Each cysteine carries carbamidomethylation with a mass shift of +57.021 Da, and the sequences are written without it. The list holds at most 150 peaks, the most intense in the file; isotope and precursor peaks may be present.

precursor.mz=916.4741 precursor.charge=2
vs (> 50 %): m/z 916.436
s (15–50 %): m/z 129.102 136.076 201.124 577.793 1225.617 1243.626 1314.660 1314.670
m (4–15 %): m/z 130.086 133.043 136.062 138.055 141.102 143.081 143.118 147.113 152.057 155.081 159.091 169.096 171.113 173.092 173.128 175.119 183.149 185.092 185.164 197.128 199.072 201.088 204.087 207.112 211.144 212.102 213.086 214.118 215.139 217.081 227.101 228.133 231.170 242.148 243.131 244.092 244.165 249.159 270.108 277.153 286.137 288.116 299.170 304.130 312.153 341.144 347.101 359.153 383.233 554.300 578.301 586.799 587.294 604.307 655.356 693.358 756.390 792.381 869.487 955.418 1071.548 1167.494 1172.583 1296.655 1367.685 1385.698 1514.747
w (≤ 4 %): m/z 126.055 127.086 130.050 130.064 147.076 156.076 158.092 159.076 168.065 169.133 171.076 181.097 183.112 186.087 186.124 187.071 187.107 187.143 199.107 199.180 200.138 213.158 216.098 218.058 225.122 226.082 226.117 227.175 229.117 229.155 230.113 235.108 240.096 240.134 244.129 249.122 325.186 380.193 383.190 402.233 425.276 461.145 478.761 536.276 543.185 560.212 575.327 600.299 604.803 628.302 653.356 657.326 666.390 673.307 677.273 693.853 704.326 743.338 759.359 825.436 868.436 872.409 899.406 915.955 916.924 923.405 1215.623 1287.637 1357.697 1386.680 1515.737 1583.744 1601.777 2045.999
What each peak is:
* 231.170 = y2 +LV
* 554.300 = b6
* 655.356 = b7 +T
* 756.390 = b8 +T
* 869.487 = b9 +L
* 478.761 = b10(2+) +S
* 1071.548 = b11 +D
* 536.276 = b11(2+)
* 1172.583 = b12 +T
* 586.799 = b12(2+)
* 1243.626 = b13 +A
* 1314.660 = b14 +A
* 1385.698 = b15 +A
* 693.358 = b15(2+)
* 1514.747 = b16 +E
* 1601.777 = b17 +S
* 213.158 = y2-H2O
* 577.793 = b12-H2O(2+)
* 1225.617 = b13-H2O
* 1296.655 = b14-H2O
* 1367.685 = b15-H2O
* 1583.744 = b17-H2O
* 792.381 = b17-H2O(2+)
* 1357.697 = a15
* 214.118 = AAA internal
* 226.117 = GPA internal
* 240.134 = PAA internal
* 244.129 = AAT internal
* 270.108 = DTA-H2O internal
* 288.116 = DTA internal
* 359.153 = DTAA internal
Peptide call: RTGPAATTLSDTAAAESLV (high, 99%)
Elemental formula: C76H130N22O30
Error: +0.7 ppm
Explained intensity: 29%
From protein: Protein disulfide-isomerase (P4hb, P09103)
Protein positions: 134-152
Precursor neutral mass: 1830.934 Da
Termini: one end was not made by the enzyme
Residues whose order the peaks leave open: R1-A6, L18-V19

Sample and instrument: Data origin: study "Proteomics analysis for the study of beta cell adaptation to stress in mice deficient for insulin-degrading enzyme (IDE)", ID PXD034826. The sample was taken from Mus musculus. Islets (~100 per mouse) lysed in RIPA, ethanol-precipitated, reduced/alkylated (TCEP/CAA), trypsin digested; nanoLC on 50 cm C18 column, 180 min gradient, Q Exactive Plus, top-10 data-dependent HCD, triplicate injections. Conditions of this sample: strain: NOD; material: pancreatic islets. Protease: trypsin. These are deconvoluted peaks, so an ion of higher charge, the precursor included, can appear at its 1+ m/z.